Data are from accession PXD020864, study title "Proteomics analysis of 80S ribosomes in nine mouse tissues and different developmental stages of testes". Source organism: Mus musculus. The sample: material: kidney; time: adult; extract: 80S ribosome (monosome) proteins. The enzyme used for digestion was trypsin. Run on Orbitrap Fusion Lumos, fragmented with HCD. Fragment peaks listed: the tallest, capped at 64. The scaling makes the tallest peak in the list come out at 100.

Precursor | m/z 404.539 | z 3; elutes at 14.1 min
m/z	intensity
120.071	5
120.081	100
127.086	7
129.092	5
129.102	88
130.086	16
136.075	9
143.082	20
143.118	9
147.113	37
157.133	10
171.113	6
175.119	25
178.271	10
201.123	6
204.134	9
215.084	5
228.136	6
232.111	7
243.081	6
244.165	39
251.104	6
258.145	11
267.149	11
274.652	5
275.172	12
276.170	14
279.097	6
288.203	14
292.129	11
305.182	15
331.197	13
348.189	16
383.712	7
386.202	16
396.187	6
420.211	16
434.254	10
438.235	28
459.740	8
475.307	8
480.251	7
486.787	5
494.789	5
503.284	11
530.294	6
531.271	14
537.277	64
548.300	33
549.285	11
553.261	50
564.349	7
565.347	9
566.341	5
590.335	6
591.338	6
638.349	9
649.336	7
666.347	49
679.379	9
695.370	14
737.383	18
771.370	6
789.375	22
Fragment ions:
147.113 → y1
244.165 → y2
331.197 → y3
503.284 → y5
789.375 → y8
537.277 → b4
129.102 → y1-H2O
130.086 → y1-NH3
771.370 → y8-H2O
267.149 → a2
120.081 → imm(F)
Putative peptide: FFKNGDTASPK (prob. 99%)
Elemental formula: C55H82N14O17
Calculated mass: 1210.5982 Da
Matched intensity: 39%
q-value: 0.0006
Source protein: Protein disulfide-isomerase (P4hb, P09103)
Observed mass: 1210.595 Da
Probably mixed in: AAIDYQK (2+, m/z 404.71): b2 143.082, y2 275.172, y3 438.235, y4 553.261, y5 666.347, y6 737.383